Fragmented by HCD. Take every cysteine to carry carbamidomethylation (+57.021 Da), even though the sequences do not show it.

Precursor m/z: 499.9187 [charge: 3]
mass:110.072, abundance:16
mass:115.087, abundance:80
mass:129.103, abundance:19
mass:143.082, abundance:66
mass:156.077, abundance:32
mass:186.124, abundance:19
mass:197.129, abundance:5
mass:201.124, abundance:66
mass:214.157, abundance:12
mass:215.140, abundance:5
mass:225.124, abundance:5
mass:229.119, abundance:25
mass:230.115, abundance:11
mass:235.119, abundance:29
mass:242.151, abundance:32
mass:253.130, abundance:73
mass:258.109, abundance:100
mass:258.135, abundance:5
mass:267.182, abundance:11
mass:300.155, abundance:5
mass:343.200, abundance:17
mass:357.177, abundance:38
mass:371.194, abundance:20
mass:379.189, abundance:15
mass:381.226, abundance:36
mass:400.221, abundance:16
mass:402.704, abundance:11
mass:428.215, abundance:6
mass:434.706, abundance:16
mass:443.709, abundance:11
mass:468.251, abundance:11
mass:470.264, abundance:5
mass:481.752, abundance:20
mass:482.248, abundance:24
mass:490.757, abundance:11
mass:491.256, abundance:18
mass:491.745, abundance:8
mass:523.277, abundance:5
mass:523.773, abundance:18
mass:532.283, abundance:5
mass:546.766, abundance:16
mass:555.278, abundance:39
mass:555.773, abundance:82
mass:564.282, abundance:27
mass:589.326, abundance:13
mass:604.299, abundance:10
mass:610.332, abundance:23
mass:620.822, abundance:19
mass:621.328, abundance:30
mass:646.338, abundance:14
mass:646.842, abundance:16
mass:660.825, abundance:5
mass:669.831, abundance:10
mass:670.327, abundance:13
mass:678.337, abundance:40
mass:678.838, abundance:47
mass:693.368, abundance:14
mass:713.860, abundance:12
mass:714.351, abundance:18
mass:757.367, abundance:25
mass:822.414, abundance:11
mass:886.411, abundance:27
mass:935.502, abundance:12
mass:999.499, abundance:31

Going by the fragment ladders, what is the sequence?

The precursor's neutral mass is 1496.734 Da, given m/z 499.9187 and charge 3+.

y series from the C-terminal end, starting value H2O + H+ (19.018):
y1 156.077: +137.059 = H
y2 253.130: +97.053 = P
y3 381.226: +128.096 = K
y5 610.332: +229.106 = tentatively Q + T, order unknown
y6 757.367: +147.035 = M(+15.99)
y7 886.411: +129.044 = E
y8 999.499: +113.088 = L/I
Intact peptide (MH+) less the final y ion: 498.24 = a gap, left open

b ions: N-terminus first, starting mass one proton (1.007):
b2 143.082: +142.075 = a gap consistent with A + A
b3 258.109: +115.027 = D
b4 371.194: +113.085 = L/I

From b 371.194, y 999.499 and the neutral mass: 128.06 = Q

Putting the steps together: <gap 142.075>DLQLEM[+15.9949]<gap 229.106>KPH. This is not a full sequence. Each L may be isoleucine.

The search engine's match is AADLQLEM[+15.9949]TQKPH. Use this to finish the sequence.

142.075: AA, 142.074 by calculation
229.106: TQ, 229.106 by calculation
Total: 1496.729 Da calculated, 1496.734 Da from the precursor.

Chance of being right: 99%
Labelled peaks: 156.08 -> y1 | 253.13 -> y2 | 381.23 -> y3 | 610.33 -> y5 | 757.37 -> y6 | 379.19 -> y6^2 | 886.41 -> y7 | 443.71 -> y7^2 | 999.50 -> y8 | 564.28 -> y9^2 | 620.82 -> y10^2 | 678.34 -> y11^2 | 713.86 -> y12^2 | 143.08 -> b2 | 258.11 -> b3 | 371.19 -> b4 | 235.12 -> y2-H2O | 693.37 -> y6-CH4SO | 822.41 -> y7-CH4SO | 434.71 -> y7-H2O^2 | 935.50 -> y8-CH4SO | 532.28 -> y9-CH4SO^2 | 555.28 -> y9-H2O^2 | 555.77 -> y9-NH3^2 | 646.34 -> y11-CH4SO^2 | 669.83 -> y11-NH3^2 | 115.09 -> a2 | 230.12 -> a3 | 343.20 -> a4 | 201.12 -> DL-CO internal | 214.16 -> LQ-CO internal | 229.12 -> DL internal | 242.15 -> LQ internal | 300.16 -> ADL internal | 357.18 -> DLQ internal | 428.22 -> ADLQ internal | 470.26 -> DLQL internal | 110.07 -> imm(H) | 646.84 -> y11-CH4SO^2 iso1 | 670.33 -> y11-NH3^2 iso1 | 678.84 -> y11^2 iso1